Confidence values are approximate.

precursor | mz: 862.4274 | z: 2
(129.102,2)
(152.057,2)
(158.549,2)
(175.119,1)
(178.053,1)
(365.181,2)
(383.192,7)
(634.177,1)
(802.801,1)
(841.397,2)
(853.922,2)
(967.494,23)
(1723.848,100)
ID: [Gln->pyro-Glu]-QAVTMDKPFLNAYSR
Estimated confidence: 0.60
Neutral mass: 1722.840 Da
Assigned peaks:
y1 175.12
b4-18 365.18
b4 383.19
p-17^2 853.92
y8 967.49
p 1723.85

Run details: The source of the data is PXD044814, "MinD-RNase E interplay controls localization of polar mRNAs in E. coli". The sample under study is from Escherichia coli. The sample: strain: chi1488 (minicell-producing); material: minicells (cell poles); extract: anti-GFP pull-down of MS2-GFP-bound RNA, on-bead tryptic digest. Proteolysis: trypsin. Acquired on Q Exactive Plus. Peaks come from MaxQuant's processed lists, in which most multiply charged fragments are given as 1+.